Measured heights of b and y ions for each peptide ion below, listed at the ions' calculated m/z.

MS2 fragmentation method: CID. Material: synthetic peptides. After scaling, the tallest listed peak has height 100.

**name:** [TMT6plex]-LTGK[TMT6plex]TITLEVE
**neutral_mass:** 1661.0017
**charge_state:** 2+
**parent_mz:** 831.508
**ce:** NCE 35
m/z|relative abundance|Annotation
343.254|2|b1
444.302|1|b2
480.318|4|b5(2+)
501.323|1|b3
536.860|9|b6(2+)
587.384|16|b7(2+)
643.926|14|b8(2+)
703.387|4|y6
708.447|100|b9(2+)
757.982|49|b10(2+)
804.435|12|y7
959.629|1|b5
1072.713|3|b6
1173.761|2|b7
1218.714|2|y9
1319.762|3|y10
1415.887|1|b9

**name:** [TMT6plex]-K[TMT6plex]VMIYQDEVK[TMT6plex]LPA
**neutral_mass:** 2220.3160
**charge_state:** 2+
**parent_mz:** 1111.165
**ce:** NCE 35
m/z|relative abundance|Annotation
587.428|6|b1
657.450|3|y4
668.889|2|b7(2+)
686.497|3|b2
702.900|1|y10(2+)
733.410|1|b8(2+)
756.518|2|y5
817.537|5|b3
885.561|6|y6
930.621|6|b4
961.573|63|b10(2+)
1000.588|1|y7
1018.115|100|b11(2+)
1066.641|5|b12(2+)
1093.684|5|b5
1221.743|2|b6
1291.710|3|y9
1336.770|16|b7
1404.794|1|y10
1465.812|5|b8
1535.834|2|y11
1564.881|5|b9
1634.902|2|y12

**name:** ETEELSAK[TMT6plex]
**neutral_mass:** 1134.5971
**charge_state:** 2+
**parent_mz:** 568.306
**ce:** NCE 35
m/z|relative abundance|Annotation
231.098|1|b2
324.218|3|y4(2+)
360.140|3|b3
376.276|65|y1
388.739|1|y5(2+)
447.313|53|y2
453.261|9|y6(2+)
489.183|10|b4
503.785|7|y7(2+)
534.345|100|y3
602.267|25|b5
647.429|22|y4
689.299|14|b6
760.336|11|b7
776.472|7|y5
905.514|2|y6

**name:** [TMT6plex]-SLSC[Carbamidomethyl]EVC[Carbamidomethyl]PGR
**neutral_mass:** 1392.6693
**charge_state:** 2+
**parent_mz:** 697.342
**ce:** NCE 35
m/z|relative abundance|Annotation
294.650|1|y5(2+)
317.202|28|b1
329.193|30|y3
359.171|2|y6(2+)
430.286|25|b2
489.224|26|y4
517.318|19|b3
588.292|85|y5
677.349|20|b4
717.335|11|y6
806.392|100|b5
877.365|30|y7
905.460|63|b6
964.398|66|y8
1065.491|96|b7
1077.482|40|y9
1219.565|20|b9

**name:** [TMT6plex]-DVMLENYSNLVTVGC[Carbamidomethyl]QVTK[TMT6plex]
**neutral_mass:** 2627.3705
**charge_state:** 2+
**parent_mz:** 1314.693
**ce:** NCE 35
m/z|relative abundance|Annotation
376.276|3|y1
444.266|10|b2
477.323|13|y2
575.306|21|b3
576.392|14|y3
688.390|18|b4
704.450|6|y4
817.433|30|b5
864.481|7|y5
921.503|100|y6
931.476|24|b6
971.001|1|y15(2+)
1020.571|26|y7
1093.063|1|y17(2+)
1094.539|25|b7
1121.619|80|y8
1181.571|12|b8
1220.687|32|y9
1295.614|11|b9
1333.771|9|y10
1408.698|34|b10
1447.814|10|y11
1507.766|43|b11
1534.846|19|y12
1608.814|9|b12
1697.909|8|y13
1707.882|6|b13
1764.904|2|b14
1811.952|10|y14
1924.935|3|b15
1940.995|5|y15